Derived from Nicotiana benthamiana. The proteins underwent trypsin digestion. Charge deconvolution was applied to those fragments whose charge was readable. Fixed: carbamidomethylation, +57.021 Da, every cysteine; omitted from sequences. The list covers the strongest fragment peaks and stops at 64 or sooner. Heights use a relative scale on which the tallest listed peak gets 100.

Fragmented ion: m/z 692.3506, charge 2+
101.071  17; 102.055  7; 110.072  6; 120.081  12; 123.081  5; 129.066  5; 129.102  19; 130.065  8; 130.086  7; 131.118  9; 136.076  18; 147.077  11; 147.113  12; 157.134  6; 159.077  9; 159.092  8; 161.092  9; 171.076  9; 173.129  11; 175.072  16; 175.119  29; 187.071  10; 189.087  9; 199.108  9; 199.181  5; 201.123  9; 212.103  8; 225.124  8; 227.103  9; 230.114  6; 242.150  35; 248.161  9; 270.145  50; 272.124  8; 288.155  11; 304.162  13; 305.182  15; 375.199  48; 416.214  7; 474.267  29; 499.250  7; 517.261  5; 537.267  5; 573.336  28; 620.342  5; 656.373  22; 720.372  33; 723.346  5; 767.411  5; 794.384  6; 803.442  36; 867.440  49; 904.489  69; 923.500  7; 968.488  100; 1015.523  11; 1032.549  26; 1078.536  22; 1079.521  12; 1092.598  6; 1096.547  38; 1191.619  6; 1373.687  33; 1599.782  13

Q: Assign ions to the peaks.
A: 101.07 = immonium Q, 102.06 = immonium E, 120.08 = immonium F, 147.08 = a(2), 173.13 = internal-SL-28, 175.07 = b(2), 175.12 = y(1), 201.12 = internal-SL, 212.10 = internal-QT-18, 230.11 = internal-QT, 242.15 = internal-LQ, 270.15 = b(3)-18, 288.16 = b(3), 304.16 = y(2), 375.20 = y(3), 416.21 = b(4), 474.27 = y(4), 499.25 = b(5)-18, 517.26 = b(5), 573.34 = y(5), 656.37 = y(6)-64, 720.37 = y(6), 803.44 = y(7)-64, 867.44 = y(7), 904.49 = y(8)-64, 968.49 = y(8), 1032.55 = y(9)-64, 1078.54 = y(9)-18, 1079.52 = y(9)-17, 1096.55 = y(9), 1191.62 = y(10)-18

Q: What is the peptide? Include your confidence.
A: SSLQTFM[Oxidation]VVAER
How sure: 99%